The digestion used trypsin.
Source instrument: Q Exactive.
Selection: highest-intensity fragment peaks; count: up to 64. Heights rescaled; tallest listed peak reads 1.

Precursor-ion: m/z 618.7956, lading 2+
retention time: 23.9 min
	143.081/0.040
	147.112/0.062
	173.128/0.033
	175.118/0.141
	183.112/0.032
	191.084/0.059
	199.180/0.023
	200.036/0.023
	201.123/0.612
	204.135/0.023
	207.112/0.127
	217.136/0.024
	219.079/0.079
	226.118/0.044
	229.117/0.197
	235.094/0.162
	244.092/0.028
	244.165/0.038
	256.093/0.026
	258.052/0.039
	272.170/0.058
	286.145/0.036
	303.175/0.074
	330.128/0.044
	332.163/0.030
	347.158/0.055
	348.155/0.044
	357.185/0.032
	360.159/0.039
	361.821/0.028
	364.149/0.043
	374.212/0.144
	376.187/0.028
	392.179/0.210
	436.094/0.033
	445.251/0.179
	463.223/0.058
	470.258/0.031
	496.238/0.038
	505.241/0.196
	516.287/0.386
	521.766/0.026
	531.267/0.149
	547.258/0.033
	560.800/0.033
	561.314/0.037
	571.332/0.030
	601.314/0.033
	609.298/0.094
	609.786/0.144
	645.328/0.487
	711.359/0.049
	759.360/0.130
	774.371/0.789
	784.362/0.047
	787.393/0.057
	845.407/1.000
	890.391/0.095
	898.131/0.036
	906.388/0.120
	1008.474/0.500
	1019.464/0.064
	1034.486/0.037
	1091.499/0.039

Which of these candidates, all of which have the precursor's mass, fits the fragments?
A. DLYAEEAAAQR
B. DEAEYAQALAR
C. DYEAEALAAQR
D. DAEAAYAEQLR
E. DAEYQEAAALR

A
In terms of matched b and y ions, the counts are 11 for A, 1 for B, 4 for C, 1 for D and 1 for E.

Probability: 99%
Identified fragments:
- int AA, 143.081
- y1, 175.118
- a2, 201.123
- b2, 229.117
- y2, 303.175
- int AEE, 330.128
- y3-NH3, 357.185
- int YAE, 364.149
- y3, 374.212
- b3, 392.179
- y4, 445.251
- y5, 516.287
- prec-H2O++, 609.786
- y6, 645.328
- y7, 774.371
- y8, 845.407
- y9, 1008.474